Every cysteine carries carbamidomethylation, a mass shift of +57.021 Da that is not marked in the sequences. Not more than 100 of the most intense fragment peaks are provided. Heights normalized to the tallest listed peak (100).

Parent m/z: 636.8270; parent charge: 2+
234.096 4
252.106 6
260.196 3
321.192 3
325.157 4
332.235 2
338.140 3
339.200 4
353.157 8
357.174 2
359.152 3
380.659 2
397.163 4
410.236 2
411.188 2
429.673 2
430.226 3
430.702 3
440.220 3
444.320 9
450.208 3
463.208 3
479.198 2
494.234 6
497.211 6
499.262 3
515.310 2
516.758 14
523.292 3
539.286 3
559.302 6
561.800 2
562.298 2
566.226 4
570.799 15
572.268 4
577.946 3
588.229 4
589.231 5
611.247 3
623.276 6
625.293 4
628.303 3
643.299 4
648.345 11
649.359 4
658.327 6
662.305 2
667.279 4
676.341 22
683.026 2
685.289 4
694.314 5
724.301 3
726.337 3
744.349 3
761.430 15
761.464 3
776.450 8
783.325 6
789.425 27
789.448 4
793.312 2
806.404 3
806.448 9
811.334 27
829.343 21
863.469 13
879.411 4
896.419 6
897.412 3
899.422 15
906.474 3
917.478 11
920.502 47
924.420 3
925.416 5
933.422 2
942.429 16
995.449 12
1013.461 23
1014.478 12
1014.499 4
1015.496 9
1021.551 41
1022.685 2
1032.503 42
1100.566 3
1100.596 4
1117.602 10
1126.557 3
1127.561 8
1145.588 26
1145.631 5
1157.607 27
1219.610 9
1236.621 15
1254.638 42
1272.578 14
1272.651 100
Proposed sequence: GGHTGSSTGSLAIK
Chance of being right: 0.99
Calculated mass: 1271.6470 Da; Precursor mass error: -5.9 ppm; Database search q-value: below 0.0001
Ions assigned:
b3-H2O 234.096
b3 252.106
y2 260.196
b4 353.157
y4 444.320
b6-H2O 479.198
b6 497.211
b7-H2O 566.226
y12-H2O 2+ 570.799
b8-H2O 667.279
b8 685.289
b9-H2O 724.301
y8 776.450
b10-H2O 811.334
b10 829.343
y10 920.502
b11-H2O 924.420
b11 942.429
b12-H2O 995.449
b12 1013.461
y11 1021.551
b13 1126.557
precursor 1272.651

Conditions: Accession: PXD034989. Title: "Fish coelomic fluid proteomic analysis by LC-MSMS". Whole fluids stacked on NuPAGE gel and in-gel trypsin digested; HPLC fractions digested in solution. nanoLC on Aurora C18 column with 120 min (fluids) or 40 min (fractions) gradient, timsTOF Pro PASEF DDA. Proteolysis was carried out with trypsin. The peptides were measured on timsTOF Pro.